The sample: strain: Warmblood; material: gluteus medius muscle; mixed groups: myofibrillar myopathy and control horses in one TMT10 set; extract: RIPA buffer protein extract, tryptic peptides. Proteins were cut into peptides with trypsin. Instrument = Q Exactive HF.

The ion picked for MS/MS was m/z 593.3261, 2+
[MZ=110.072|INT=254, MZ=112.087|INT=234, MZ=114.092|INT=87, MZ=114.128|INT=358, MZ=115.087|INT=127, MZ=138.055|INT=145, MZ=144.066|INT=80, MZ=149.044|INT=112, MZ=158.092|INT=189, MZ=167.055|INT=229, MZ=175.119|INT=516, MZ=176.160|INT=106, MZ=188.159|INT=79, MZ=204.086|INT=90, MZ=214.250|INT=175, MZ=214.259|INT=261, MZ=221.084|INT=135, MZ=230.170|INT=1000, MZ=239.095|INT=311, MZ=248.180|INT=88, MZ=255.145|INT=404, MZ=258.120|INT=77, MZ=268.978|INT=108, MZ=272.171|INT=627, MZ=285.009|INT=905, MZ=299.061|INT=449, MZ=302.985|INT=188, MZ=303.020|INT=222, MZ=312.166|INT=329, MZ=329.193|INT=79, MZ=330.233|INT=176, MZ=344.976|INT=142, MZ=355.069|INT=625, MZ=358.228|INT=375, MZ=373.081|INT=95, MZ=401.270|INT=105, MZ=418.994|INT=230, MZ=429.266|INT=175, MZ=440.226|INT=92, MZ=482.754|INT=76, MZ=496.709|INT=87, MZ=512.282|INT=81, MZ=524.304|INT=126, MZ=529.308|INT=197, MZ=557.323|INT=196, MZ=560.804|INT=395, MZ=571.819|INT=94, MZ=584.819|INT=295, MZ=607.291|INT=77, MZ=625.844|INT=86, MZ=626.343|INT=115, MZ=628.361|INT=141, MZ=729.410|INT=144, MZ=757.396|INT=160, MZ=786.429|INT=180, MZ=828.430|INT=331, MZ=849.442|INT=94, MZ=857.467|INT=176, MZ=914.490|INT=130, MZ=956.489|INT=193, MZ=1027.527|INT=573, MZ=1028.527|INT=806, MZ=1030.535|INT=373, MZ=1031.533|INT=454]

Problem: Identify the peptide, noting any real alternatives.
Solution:
- [TMT6plex]-QAQATGAGPR (confidence 0.99)

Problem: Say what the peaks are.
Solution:
230.170  cleaved tag
272.171  y(2)
175.119  y(1)
255.145  y(2)-NH3
358.228  b(1)
828.430  y(9)
312.166  y(3)-NH3
584.819  parent-NH3(2+)
112.087  imm R-NH3
557.323  b(3)
158.092  y(1)-NH3
786.429  b(6)
857.467  b(7)
330.233  a(1)
429.266  b(2)
757.396  y(8)
729.410  b(5)
628.361  b(4)
914.490  b(8)
401.270  a(2)
440.226  y(5)-NH3
329.193  y(3)